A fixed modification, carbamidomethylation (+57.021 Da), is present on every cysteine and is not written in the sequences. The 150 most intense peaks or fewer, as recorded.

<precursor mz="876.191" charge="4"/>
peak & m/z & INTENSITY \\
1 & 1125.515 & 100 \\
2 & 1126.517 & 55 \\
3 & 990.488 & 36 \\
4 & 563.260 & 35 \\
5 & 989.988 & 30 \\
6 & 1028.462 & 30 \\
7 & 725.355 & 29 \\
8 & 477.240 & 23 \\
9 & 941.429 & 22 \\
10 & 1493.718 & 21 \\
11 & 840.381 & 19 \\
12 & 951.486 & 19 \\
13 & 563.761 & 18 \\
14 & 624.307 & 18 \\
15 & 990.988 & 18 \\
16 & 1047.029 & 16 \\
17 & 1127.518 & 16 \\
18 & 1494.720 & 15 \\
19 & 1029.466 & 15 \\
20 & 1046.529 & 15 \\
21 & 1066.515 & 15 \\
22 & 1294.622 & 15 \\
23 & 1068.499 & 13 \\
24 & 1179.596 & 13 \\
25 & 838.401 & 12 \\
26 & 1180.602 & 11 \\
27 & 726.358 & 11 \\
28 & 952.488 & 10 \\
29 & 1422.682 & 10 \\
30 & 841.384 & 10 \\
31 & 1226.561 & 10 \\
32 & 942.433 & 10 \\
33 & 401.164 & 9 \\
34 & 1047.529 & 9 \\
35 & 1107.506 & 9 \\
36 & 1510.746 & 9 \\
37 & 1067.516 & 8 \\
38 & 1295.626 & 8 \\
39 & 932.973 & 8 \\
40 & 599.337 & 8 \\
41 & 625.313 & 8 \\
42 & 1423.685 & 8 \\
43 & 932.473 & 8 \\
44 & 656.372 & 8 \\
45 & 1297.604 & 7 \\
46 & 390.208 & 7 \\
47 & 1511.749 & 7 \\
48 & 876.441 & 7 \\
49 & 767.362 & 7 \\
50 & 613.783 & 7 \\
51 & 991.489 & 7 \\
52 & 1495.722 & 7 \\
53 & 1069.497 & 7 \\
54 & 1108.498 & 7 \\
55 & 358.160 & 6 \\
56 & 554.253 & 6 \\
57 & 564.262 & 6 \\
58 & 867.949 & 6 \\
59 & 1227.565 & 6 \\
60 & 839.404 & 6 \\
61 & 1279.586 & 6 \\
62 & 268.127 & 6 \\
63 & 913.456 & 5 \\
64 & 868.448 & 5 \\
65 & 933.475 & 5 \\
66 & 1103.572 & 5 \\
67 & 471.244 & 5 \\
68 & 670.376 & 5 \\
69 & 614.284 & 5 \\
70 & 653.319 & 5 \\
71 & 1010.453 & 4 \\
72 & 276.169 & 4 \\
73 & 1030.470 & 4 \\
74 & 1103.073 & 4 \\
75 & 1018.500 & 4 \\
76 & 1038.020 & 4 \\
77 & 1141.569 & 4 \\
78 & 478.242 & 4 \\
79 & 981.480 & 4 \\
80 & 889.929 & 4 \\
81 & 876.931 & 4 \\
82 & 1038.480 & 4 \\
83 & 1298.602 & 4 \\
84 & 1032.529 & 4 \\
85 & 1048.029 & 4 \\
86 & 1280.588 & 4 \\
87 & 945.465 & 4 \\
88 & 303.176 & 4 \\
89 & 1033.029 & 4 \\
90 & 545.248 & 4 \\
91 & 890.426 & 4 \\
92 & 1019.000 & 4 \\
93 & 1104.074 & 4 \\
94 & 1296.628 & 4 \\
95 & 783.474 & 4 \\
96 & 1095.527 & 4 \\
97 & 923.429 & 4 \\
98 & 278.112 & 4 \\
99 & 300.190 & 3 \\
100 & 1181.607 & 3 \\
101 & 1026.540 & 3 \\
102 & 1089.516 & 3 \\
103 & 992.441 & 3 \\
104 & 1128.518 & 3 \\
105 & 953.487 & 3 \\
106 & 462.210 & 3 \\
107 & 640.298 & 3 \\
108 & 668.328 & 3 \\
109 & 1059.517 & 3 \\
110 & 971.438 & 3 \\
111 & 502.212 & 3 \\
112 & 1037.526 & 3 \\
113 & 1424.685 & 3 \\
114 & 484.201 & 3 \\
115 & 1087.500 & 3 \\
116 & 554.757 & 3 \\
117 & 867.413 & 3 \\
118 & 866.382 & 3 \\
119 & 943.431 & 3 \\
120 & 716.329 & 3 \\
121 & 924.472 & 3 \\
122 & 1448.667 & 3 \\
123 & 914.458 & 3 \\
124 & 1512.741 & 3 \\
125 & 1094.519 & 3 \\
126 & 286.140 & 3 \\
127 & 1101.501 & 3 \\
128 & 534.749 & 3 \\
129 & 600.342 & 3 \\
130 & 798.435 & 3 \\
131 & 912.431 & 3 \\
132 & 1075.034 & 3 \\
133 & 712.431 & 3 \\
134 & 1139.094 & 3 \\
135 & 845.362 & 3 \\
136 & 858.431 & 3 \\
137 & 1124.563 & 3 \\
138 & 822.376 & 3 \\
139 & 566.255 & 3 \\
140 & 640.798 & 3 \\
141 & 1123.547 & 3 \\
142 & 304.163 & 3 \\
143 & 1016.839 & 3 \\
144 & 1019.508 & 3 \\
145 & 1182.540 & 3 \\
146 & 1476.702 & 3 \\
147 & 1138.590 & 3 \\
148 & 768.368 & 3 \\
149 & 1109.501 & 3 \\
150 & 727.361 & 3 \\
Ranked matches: unassigned
Precursor neutral mass: 3500.735 Da

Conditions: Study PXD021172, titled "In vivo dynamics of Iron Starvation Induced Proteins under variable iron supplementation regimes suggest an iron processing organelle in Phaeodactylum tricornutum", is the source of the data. Taxonomy: Phaeodactylum tricornutum. Experimental condition: material: cells. The digest was prepared with trypsin. Mass spectrometer: Q Exactive Plus.